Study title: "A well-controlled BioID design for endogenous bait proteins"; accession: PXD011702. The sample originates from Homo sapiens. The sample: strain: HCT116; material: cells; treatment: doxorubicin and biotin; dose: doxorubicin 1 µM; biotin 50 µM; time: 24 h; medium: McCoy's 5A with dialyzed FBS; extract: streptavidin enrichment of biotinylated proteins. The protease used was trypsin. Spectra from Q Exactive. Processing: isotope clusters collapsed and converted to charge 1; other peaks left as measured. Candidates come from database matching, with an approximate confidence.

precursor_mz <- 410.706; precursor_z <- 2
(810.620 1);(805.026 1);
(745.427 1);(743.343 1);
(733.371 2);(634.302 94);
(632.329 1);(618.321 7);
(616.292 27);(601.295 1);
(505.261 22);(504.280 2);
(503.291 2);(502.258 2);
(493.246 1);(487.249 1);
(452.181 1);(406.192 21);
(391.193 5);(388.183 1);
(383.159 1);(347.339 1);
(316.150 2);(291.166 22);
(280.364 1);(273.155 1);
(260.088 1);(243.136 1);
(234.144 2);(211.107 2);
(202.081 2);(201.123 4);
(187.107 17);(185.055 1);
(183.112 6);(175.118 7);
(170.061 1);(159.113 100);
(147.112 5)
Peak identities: y1 +K at 147.112, y2 +S at 234.144, y3 +G at 291.166, y4 +D at 406.192, y5 +V at 505.261, y6 +E at 634.302, y7 +V at 733.371, b2 +SV at 187.107, b3 +E at 316.150, y3-H2O at 273.155, y4-H2O at 388.183, y5-H2O at 487.249, y6-H2O at 616.292, a2 at 159.113, int. DGS at 260.088
Matches:
1) SVEVDGSK (confidence 0.99)
PTMs: none
Calculated monoisotopic mass: 819.3974 Da
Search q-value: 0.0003
Organism: Homo sapiens
Measured neutral mass: 819.397 Da
Specificity: one end was not made by the enzyme